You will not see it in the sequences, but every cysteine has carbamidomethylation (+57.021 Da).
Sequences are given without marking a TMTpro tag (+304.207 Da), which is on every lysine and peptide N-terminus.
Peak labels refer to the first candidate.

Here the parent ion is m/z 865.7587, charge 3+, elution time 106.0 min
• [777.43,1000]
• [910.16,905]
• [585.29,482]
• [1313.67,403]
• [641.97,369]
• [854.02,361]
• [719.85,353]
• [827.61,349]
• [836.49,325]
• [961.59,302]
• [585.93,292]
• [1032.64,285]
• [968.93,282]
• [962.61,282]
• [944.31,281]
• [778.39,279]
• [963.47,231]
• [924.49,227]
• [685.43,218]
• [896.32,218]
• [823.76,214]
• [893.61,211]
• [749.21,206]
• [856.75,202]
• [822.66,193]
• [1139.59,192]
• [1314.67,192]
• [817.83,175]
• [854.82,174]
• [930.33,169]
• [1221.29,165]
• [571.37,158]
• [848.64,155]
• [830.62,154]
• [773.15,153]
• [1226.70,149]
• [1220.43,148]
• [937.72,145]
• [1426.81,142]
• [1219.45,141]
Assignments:
777.43	y(8)
910.16	b(14)^2
585.29	b(8)^2
1313.67	y(13)
641.97	b(9)^2
719.85	b(11)-18^2
827.61	b(13)-18^2
836.49	b(13)^2
961.59	b(6)
1032.64	b(7)
778.39	y(8) isotope
924.49	y(9)
685.43	b(10)^2
1139.59	y(11)
1314.67	y(13) isotope
817.83	y(16)^2
1226.70	y(12)
1426.81	y(14)
Best match: LLEGEDAHLSSSQFS[-18.0106]SGSQSSR
Confidence: less likely
Lower-ranked matches: LLEGEDAHLSSSQFSSGSQS[-18.0106]SR (less likely); LLEGEDAHLSSSQFSSGSQSS[-18.0106]R (less likely); LLEGEDAHLSSSQFSSGS[-18.0106]QSSR (less likely)

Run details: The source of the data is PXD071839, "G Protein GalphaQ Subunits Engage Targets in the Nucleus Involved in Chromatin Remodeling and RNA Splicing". Species sampled: Homo sapiens. The peptides come from proteins digested with trypsin. Which instrument and fragmentation? Orbitrap Fusion and CID. Low-resolution MS/MS; allow 0.5 m/z on fragment masses.